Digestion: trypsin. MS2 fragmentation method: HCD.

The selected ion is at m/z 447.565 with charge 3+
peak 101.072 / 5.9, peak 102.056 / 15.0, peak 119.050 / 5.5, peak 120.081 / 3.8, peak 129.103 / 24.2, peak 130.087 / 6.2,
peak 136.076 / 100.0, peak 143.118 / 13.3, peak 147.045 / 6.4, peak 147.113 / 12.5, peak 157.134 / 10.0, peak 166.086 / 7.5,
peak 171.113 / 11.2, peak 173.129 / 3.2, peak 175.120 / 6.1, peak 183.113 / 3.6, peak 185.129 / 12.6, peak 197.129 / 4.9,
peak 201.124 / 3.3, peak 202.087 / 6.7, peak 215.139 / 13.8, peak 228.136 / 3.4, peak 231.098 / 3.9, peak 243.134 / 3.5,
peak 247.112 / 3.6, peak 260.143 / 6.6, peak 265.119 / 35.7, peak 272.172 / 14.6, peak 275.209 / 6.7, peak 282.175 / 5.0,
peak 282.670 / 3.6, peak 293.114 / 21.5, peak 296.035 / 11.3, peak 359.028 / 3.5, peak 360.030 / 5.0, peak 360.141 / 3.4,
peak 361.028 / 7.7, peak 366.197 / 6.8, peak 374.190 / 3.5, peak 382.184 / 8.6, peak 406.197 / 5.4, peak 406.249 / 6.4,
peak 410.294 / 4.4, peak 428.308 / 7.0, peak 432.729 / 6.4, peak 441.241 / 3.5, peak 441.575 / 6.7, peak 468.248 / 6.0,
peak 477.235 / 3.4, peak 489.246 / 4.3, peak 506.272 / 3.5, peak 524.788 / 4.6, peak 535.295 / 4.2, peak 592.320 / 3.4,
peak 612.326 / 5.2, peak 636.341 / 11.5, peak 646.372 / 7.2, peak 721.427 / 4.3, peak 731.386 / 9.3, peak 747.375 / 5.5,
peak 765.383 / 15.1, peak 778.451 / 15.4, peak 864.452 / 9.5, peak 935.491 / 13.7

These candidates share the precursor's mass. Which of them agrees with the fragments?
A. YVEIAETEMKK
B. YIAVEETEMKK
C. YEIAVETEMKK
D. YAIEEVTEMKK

Option C. b and y ion matches: 6 for A, 6 for B, 14 for C and 8 for D.

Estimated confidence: firm, 99%
Annotated peaks: 102.06 Imm-E; 129.10 y1-H2O; 130.09 y1-NH3; 136.08 Imm-Y; 143.12 int(AV-CO); 147.11 y1; 157.13 int(IA-CO); 171.11 int(AV); 185.13 int(IA); 215.14 int(EI-CO); 231.10 int(ET); 243.13 int(EI); 260.14 int(MK); 265.12 a2; 275.21 y2; 293.11 b2; 360.14 int(ETE); 374.19 y6-H2O++; 406.20 b3; 406.25 y3; 432.73 y7++; 468.25 y8++; 477.24 b4; 524.79 y9++; 535.30 y4; 636.34 y5; 747.38 y6-H2O; 765.38 y6; 864.45 y7; 935.49 y8